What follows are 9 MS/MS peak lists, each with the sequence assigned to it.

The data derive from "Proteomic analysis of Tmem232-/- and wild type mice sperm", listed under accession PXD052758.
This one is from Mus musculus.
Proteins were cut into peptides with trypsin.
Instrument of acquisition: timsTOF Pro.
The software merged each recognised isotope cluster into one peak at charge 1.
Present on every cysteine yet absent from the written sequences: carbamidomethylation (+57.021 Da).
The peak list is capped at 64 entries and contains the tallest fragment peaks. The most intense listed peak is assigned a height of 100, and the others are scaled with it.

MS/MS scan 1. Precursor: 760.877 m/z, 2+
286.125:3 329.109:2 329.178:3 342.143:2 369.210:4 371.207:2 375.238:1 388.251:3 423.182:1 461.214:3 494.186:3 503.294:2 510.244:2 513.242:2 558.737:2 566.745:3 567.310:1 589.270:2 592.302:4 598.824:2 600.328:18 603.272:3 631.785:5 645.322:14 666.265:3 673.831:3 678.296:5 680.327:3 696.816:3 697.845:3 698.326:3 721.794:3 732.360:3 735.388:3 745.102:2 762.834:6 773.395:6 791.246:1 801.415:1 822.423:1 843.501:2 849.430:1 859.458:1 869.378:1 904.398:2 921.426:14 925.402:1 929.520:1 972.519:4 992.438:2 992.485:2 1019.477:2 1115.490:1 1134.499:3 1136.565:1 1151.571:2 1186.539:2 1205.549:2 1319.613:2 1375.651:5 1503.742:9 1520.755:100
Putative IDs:
- RVDFCKDPDAIGK (confidence 0.90)
Chemical formula: C65H105N19O21S; Calculated monoisotopic mass: 1519.7453 Da
Peaks accounted for:
286.125 3 unassigned
329.109 2 unassigned
329.178 3 unassigned
342.143 2 unassigned
369.210 4 unassigned
371.207 2 b3+
375.238 1 unassigned
388.251 3 y4+
423.182 1 unassigned
461.214 3 b7++
494.186 3 unassigned
503.294 2 unassigned
510.244 2 unassigned
513.242 2 unassigned
558.737 2 b9-NH3++
566.745 3 unassigned
567.310 1 unassigned
589.270 2 unassigned
592.302 4 unassigned
598.824 2 unassigned
600.328 18 y6+
603.272 3 unassigned
631.785 5 unassigned
645.322 14 unassigned
666.265 3 unassigned
673.831 3 y12-H2O++
678.296 5 b5+
680.327 3 unassigned
696.816 3 unassigned
697.845 3 unassigned
698.326 3 y7-NH3+
721.794 3 unassigned
732.360 3 unassigned
735.388 3 unassigned
745.102 2 unassigned
762.834 6 unassigned
773.395 6 unassigned
791.246 1 unassigned
801.415 1 unassigned
822.423 1 unassigned
843.501 2 unassigned
849.430 1 unassigned
859.458 1 unassigned
869.378 1 unassigned
904.398 2 b7-NH3+
921.426 14 b7+
925.402 1 unassigned
929.520 1 unassigned
972.519 4 unassigned
992.438 2 unassigned
992.485 2 unassigned
1019.477 2 unassigned
1115.490 1 b9-H2O+
1134.499 3 unassigned
1136.565 1 unassigned
1151.571 2 unassigned
1186.539 2 b10-H2O+
1205.549 2 unassigned
1319.613 2 unassigned
1375.651 5 unassigned
1503.742 9 unassigned
1520.755 100 unassigned

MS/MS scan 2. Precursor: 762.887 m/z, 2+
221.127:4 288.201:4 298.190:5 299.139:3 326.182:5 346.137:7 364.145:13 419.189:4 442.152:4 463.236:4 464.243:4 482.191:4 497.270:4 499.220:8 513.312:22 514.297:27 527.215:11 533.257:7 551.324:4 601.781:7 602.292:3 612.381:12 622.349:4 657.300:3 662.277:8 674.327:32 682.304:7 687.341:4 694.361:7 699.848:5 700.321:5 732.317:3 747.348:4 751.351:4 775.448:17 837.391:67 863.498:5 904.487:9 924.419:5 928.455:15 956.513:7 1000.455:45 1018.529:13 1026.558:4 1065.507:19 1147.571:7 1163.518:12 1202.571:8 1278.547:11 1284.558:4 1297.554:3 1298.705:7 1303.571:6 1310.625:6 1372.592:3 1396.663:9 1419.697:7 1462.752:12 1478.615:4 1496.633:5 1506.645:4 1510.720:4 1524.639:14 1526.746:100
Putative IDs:
- TLYENEYVPQIR (confidence 0.90)
Chemical formula: C69H105N17O22; Calculated monoisotopic mass: 1523.7620 Da
Peaks accounted for:
221.127 4 unassigned
288.201 4 y2+
298.190 5 unassigned
299.139 3 unassigned
326.182 5 unassigned
346.137 7 unassigned
364.145 13 unassigned
419.189 4 unassigned
442.152 4 unassigned
463.236 4 unassigned
464.243 4 unassigned
482.191 4 unassigned
497.270 4 unassigned
499.220 8 unassigned
513.312 22 y4+
514.297 27 unassigned
527.215 11 unassigned
533.257 7 unassigned
551.324 4 unassigned
601.781 7 unassigned
602.292 3 unassigned
612.381 12 y5+
622.349 4 unassigned
657.300 3 unassigned
662.277 8 unassigned
674.327 32 unassigned
682.304 7 unassigned
687.341 4 unassigned
694.361 7 unassigned
699.848 5 unassigned
700.321 5 unassigned
732.317 3 b6-H2O+
747.348 4 unassigned
751.351 4 unassigned
775.448 17 y6+
837.391 67 unassigned
863.498 5 unassigned
904.487 9 y7+
924.419 5 unassigned
928.455 15 unassigned
956.513 7 unassigned
1000.455 45 unassigned
1018.529 13 y8+
1026.558 4 unassigned
1065.507 19 unassigned
1147.571 7 y9+
1163.518 12 unassigned
1202.571 8 unassigned
1278.547 11 unassigned
1284.558 4 unassigned
1297.554 3 unassigned
1298.705 7 unassigned
1303.571 6 unassigned
1310.625 6 y10+
1372.592 3 unassigned
1396.663 9 unassigned
1419.697 7 unassigned
1462.752 12 unassigned
1478.615 4 unassigned
1496.633 5 unassigned
1506.645 4 unassigned
1510.720 4 unassigned
1524.639 14 unassigned
1526.746 100 unassigned

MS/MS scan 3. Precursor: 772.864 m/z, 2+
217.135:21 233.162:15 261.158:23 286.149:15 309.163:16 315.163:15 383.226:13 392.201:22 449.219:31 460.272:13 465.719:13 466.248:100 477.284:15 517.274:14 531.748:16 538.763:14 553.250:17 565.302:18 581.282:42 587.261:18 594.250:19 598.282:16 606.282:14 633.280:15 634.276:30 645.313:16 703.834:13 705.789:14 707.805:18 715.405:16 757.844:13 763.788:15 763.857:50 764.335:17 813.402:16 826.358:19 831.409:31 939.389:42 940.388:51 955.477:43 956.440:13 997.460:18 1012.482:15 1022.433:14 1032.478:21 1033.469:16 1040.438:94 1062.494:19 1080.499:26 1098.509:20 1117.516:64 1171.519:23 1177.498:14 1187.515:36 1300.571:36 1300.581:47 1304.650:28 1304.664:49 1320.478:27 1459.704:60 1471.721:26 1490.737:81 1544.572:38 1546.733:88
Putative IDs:
- IMLFTNEDDPHGR (confidence 0.99)
Chemical formula: C66H101N19O22S; Calculated monoisotopic mass: 1543.7089 Da
Peaks accounted for:
217.135 21 a2+
233.162 15 unassigned
261.158 23 unassigned
286.149 15 unassigned
309.163 16 unassigned
315.163 15 unassigned
383.226 13 unassigned
392.201 22 int. MLF
449.219 31 y4-NH3+
460.272 13 unassigned
465.719 13 unassigned
466.248 100 y4+
477.284 15 unassigned
517.274 14 unassigned
531.748 16 unassigned
538.763 14 unassigned
553.250 17 unassigned
565.302 18 unassigned
581.282 42 y5+
587.261 18 unassigned
594.250 19 y10++
598.282 16 unassigned
606.282 14 unassigned
633.280 15 unassigned
634.276 30 unassigned
645.313 16 unassigned
703.834 13 unassigned
705.789 14 unassigned
707.805 18 y12-NH3++
715.405 16 unassigned
757.844 13 unassigned
763.788 15 unassigned
763.857 50 prec-H2O++
764.335 17 prec-NH3++
813.402 16 unassigned
826.358 19 unassigned
831.409 31 b7-H2O+
939.389 42 y8+
940.388 51 unassigned
955.477 43 unassigned
956.440 13 unassigned
997.460 18 unassigned
1012.482 15 unassigned
1022.433 14 y9-H2O+
1032.478 21 unassigned
1033.469 16 unassigned
1040.438 94 y9+
1062.494 19 unassigned
1080.499 26 unassigned
1098.509 20 unassigned
1117.516 64 unassigned
1171.519 23 unassigned
1177.498 14 unassigned
1187.515 36 y10+
1300.571 36 unassigned
1300.581 47 y11+
1304.650 28 unassigned
1304.664 49 unassigned
1320.478 27 unassigned
1459.704 60 unassigned
1471.721 26 unassigned
1490.737 81 unassigned
1544.572 38 unassigned
1546.733 88 unassigned

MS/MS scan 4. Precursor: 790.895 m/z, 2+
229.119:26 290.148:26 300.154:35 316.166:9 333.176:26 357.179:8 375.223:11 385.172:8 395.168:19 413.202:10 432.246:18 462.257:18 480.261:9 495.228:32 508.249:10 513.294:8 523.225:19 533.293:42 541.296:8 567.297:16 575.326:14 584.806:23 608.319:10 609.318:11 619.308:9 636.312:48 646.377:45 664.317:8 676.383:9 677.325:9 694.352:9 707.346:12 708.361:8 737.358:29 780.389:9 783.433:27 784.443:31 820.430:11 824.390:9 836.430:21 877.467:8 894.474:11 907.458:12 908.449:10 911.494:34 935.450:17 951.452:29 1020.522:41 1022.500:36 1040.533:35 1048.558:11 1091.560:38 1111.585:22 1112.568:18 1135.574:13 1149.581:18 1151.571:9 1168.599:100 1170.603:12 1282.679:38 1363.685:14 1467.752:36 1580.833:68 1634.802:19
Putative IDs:
- AFAEAAGSAETLSVEK (confidence 0.90)
Chemical formula: C68H109N17O26; Calculated monoisotopic mass: 1579.7730 Da
Peaks accounted for:
229.119 26 unassigned
290.148 26 b3+
300.154 35 unassigned
316.166 9 unassigned
333.176 26 unassigned
357.179 8 unassigned
375.223 11 y3+
385.172 8 unassigned
395.168 19 unassigned
413.202 10 unassigned
432.246 18 unassigned
462.257 18 y4+
480.261 9 unassigned
495.228 32 unassigned
508.249 10 unassigned
513.294 8 unassigned
523.225 19 unassigned
533.293 42 unassigned
541.296 8 unassigned
567.297 16 unassigned
575.326 14 unassigned
584.806 23 unassigned
608.319 10 unassigned
609.318 11 unassigned
619.308 9 unassigned
636.312 48 unassigned
646.377 45 unassigned
664.317 8 unassigned
676.383 9 y6+
677.325 9 unassigned
694.352 9 unassigned
707.346 12 unassigned
708.361 8 unassigned
737.358 29 unassigned
780.389 9 unassigned
783.433 27 unassigned
784.443 31 unassigned
820.430 11 unassigned
824.390 9 unassigned
836.430 21 unassigned
877.467 8 unassigned
894.474 11 unassigned
907.458 12 unassigned
908.449 10 unassigned
911.494 34 unassigned
935.450 17 unassigned
951.452 29 unassigned
1020.522 41 y10+
1022.500 36 unassigned
1040.533 35 unassigned
1048.558 11 unassigned
1091.560 38 y11+
1111.585 22 unassigned
1112.568 18 unassigned
1135.574 13 unassigned
1149.581 18 unassigned
1151.571 9 unassigned
1168.599 100 unassigned
1170.603 12 unassigned
1282.679 38 unassigned
1363.685 14 unassigned
1467.752 36 unassigned
1580.833 68 unassigned
1634.802 19 unassigned

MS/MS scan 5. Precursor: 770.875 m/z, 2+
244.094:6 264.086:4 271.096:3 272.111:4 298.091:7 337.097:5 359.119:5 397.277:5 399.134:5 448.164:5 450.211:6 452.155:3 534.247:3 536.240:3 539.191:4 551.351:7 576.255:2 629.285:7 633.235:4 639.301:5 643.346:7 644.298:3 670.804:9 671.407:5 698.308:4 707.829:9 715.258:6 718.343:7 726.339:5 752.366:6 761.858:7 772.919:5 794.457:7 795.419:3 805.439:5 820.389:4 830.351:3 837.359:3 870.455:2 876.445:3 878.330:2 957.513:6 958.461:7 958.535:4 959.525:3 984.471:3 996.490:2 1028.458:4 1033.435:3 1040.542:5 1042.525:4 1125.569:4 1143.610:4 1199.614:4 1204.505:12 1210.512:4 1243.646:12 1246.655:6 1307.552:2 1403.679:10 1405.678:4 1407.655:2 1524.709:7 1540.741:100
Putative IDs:
- HCTNAYMLVYIR (confidence 0.90)
Chemical formula: C68H105N19O18S2; Calculated monoisotopic mass: 1539.7326 Da
Peaks accounted for:
244.094 6 unassigned
264.086 4 unassigned
271.096 3 unassigned
272.111 4 unassigned
298.091 7 b2+
337.097 5 unassigned
359.119 5 unassigned
397.277 5 unassigned
399.134 5 unassigned
448.164 5 unassigned
450.211 6 unassigned
452.155 3 unassigned
534.247 3 unassigned
536.240 3 unassigned
539.191 4 unassigned
551.351 7 unassigned
576.255 2 unassigned
629.285 7 unassigned
633.235 4 unassigned
639.301 5 unassigned
643.346 7 unassigned
644.298 3 unassigned
670.804 9 unassigned
671.407 5 unassigned
698.308 4 unassigned
707.829 9 unassigned
715.258 6 unassigned
718.343 7 unassigned
726.339 5 unassigned
752.366 6 unassigned
761.858 7 prec-H2O++
772.919 5 unassigned
794.457 7 y6+
795.419 3 unassigned
805.439 5 unassigned
820.389 4 unassigned
830.351 3 unassigned
837.359 3 unassigned
870.455 2 unassigned
876.445 3 unassigned
878.330 2 b7+
957.513 6 y7+
958.461 7 unassigned
958.535 4 unassigned
959.525 3 unassigned
984.471 3 unassigned
996.490 2 unassigned
1028.458 4 unassigned
1033.435 3 unassigned
1040.542 5 unassigned
1042.525 4 unassigned
1125.569 4 y9-NH3+
1143.610 4 unassigned
1199.614 4 unassigned
1204.505 12 unassigned
1210.512 4 unassigned
1243.646 12 y10+
1246.655 6 unassigned
1307.552 2 unassigned
1403.679 10 y11+
1405.678 4 unassigned
1407.655 2 unassigned
1524.709 7 unassigned
1540.741 100 prec+

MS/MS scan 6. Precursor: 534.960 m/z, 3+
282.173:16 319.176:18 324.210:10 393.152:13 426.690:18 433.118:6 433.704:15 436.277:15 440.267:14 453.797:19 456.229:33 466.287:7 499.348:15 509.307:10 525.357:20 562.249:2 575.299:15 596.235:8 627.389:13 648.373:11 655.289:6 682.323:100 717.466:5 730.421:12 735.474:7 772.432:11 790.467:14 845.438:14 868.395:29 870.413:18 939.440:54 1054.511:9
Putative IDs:
- QVLLPIAWPEHSGR (confidence 0.90)
Chemical formula: C74H115N21O19; Calculated monoisotopic mass: 1601.8678 Da
Peaks accounted for:
282.173 16 unassigned
319.176 18 y3+
324.210 10 unassigned
393.152 13 unassigned
426.690 18 unassigned
433.118 6 unassigned
433.704 15 unassigned
436.277 15 unassigned
440.267 14 unassigned
453.797 19 unassigned
456.229 33 y4+
466.287 7 unassigned
499.348 15 unassigned
509.307 10 unassigned
525.357 20 unassigned
562.249 2 unassigned
575.299 15 y10++
596.235 8 unassigned
627.389 13 unassigned
648.373 11 unassigned
655.289 6 unassigned
682.323 100 y6+
717.466 5 b7-H2O+
730.421 12 unassigned
735.474 7 b7+
772.432 11 unassigned
790.467 14 unassigned
845.438 14 unassigned
868.395 29 y7+
870.413 18 unassigned
939.440 54 y8+
1054.511 9 unassigned

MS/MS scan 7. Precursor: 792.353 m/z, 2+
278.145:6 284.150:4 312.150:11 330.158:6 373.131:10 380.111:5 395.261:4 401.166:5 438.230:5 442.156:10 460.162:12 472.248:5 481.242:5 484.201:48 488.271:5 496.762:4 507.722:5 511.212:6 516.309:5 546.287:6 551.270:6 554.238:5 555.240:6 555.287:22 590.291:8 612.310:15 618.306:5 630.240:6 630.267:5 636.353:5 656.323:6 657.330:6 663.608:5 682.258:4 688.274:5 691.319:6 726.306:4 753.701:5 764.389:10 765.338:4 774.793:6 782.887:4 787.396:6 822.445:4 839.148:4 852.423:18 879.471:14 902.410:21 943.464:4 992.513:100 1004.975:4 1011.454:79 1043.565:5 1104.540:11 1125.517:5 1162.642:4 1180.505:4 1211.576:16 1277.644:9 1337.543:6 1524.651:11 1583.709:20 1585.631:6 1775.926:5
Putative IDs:
- ENESICSEFEAIR (confidence 0.90)
Chemical formula: C65H102N18O26S; Calculated monoisotopic mass: 1582.6933 Da
Peaks accounted for:
278.145 6 unassigned
284.150 4 unassigned
312.150 11 unassigned
330.158 6 unassigned
373.131 10 b3+
380.111 5 unassigned
395.261 4 unassigned
401.166 5 unassigned
438.230 5 unassigned
442.156 10 b4-H2O+
460.162 12 b4+
472.248 5 unassigned
481.242 5 unassigned
484.201 48 unassigned
488.271 5 y4+
496.762 4 unassigned
507.722 5 unassigned
511.212 6 unassigned
516.309 5 unassigned
546.287 6 unassigned
551.270 6 unassigned
554.238 5 unassigned
555.240 6 b5-H2O+
555.287 22 unassigned
590.291 8 unassigned
612.310 15 unassigned
618.306 5 unassigned
630.240 6 unassigned
630.267 5 unassigned
636.353 5 unassigned
656.323 6 unassigned
657.330 6 unassigned
663.608 5 unassigned
682.258 4 unassigned
688.274 5 unassigned
691.319 6 unassigned
726.306 4 unassigned
753.701 5 unassigned
764.389 10 y6+
765.338 4 unassigned
774.793 6 unassigned
782.887 4 unassigned
787.396 6 unassigned
822.445 4 unassigned
839.148 4 unassigned
852.423 18 unassigned
879.471 14 unassigned
902.410 21 unassigned
943.464 4 unassigned
992.513 100 unassigned
1004.975 4 unassigned
1011.454 79 y8+
1043.565 5 unassigned
1104.540 11 unassigned
1125.517 5 unassigned
1162.642 4 unassigned
1180.505 4 unassigned
1211.576 16 y10+
1277.644 9 unassigned
1337.543 6 unassigned
1524.651 11 unassigned
1583.709 20 unassigned
1585.631 6 unassigned
1775.926 5 unassigned

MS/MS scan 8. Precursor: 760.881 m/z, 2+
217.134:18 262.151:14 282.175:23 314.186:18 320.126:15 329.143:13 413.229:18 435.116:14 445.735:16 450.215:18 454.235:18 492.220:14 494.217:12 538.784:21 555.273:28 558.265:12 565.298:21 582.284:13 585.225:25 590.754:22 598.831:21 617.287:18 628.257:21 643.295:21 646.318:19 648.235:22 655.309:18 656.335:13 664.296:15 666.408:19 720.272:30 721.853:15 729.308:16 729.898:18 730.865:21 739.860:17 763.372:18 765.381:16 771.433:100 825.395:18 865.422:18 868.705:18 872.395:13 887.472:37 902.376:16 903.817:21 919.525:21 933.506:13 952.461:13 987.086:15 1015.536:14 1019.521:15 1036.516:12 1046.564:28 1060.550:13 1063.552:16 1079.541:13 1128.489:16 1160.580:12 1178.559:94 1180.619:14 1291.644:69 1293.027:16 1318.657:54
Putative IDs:
- TQIEYDPILGESR (confidence 0.90)
Chemical formula: C66H105N17O24; Calculated monoisotopic mass: 1519.7518 Da
Peaks accounted for:
217.134 18 unassigned
262.151 14 y2+
282.175 23 unassigned
314.186 18 unassigned
320.126 15 unassigned
329.143 13 unassigned
413.229 18 unassigned
435.116 14 unassigned
445.735 16 unassigned
450.215 18 unassigned
454.235 18 b4-H2O+
492.220 14 unassigned
494.217 12 unassigned
538.784 21 unassigned
555.273 28 unassigned
558.265 12 unassigned
565.298 21 unassigned
582.284 13 unassigned
585.225 25 unassigned
590.754 22 unassigned
598.831 21 unassigned
617.287 18 b5-H2O+
628.257 21 unassigned
643.295 21 unassigned
646.318 19 y11++
648.235 22 unassigned
655.309 18 unassigned
656.335 13 unassigned
664.296 15 unassigned
666.408 19 unassigned
720.272 30 unassigned
721.853 15 unassigned
729.308 16 unassigned
729.898 18 unassigned
730.865 21 unassigned
739.860 17 unassigned
763.372 18 unassigned
765.381 16 unassigned
771.433 100 y7+
825.395 18 unassigned
865.422 18 unassigned
868.705 18 unassigned
872.395 13 unassigned
887.472 37 unassigned
902.376 16 unassigned
903.817 21 unassigned
919.525 21 unassigned
933.506 13 unassigned
952.461 13 unassigned
987.086 15 unassigned
1015.536 14 unassigned
1019.521 15 unassigned
1036.516 12 unassigned
1046.564 28 unassigned
1060.550 13 unassigned
1063.552 16 unassigned
1079.541 13 unassigned
1128.489 16 unassigned
1160.580 12 unassigned
1178.559 94 y10+
1180.619 14 unassigned
1291.644 69 y11+
1293.027 16 unassigned
1318.657 54 unassigned

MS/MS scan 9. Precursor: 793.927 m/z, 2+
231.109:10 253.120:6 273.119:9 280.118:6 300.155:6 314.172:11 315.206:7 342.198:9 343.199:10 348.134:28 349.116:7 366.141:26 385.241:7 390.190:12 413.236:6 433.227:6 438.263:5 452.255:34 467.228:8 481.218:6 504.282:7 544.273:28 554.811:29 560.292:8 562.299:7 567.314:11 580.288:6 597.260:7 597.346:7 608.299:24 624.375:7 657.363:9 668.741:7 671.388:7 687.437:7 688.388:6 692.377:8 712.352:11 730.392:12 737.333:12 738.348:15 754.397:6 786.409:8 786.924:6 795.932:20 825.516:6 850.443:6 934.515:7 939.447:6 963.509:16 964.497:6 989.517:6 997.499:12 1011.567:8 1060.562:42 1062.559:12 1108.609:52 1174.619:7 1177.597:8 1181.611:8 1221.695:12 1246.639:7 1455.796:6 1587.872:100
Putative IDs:
- MFSLPGEFLIPAHK (confidence 0.90)
Chemical formula: C76H115N17O18S; Calculated monoisotopic mass: 1585.8327 Da
Peaks accounted for:
231.109 10 unassigned
253.120 6 unassigned
273.119 9 unassigned
280.118 6 unassigned
300.155 6 unassigned
314.172 11 unassigned
315.206 7 unassigned
342.198 9 unassigned
343.199 10 unassigned
348.134 28 b3-H2O+
349.116 7 unassigned
366.141 26 b3+
385.241 7 unassigned
390.190 12 unassigned
413.236 6 unassigned
433.227 6 unassigned
438.263 5 unassigned
452.255 34 y4+
467.228 8 unassigned
481.218 6 unassigned
504.282 7 unassigned
544.273 28 int. PGEFL
554.811 29 y10++
560.292 8 unassigned
562.299 7 unassigned
567.314 11 unassigned
580.288 6 unassigned
597.260 7 unassigned
597.346 7 unassigned
608.299 24 unassigned
624.375 7 unassigned
657.363 9 int. PGEFLI
668.741 7 unassigned
671.388 7 unassigned
687.437 7 unassigned
688.388 6 unassigned
692.377 8 unassigned
712.352 11 unassigned
730.392 12 unassigned
737.333 12 unassigned
738.348 15 unassigned
754.397 6 unassigned
786.409 8 unassigned
786.924 6 unassigned
795.932 20 unassigned
825.516 6 unassigned
850.443 6 unassigned
934.515 7 unassigned
939.447 6 unassigned
963.509 16 unassigned
964.497 6 unassigned
989.517 6 unassigned
997.499 12 unassigned
1011.567 8 y9+
1060.562 42 unassigned
1062.559 12 unassigned
1108.609 52 y10+
1174.619 7 unassigned
1177.597 8 unassigned
1181.611 8 unassigned
1221.695 12 y11+
1246.639 7 unassigned
1455.796 6 y13+
1587.872 100 unassigned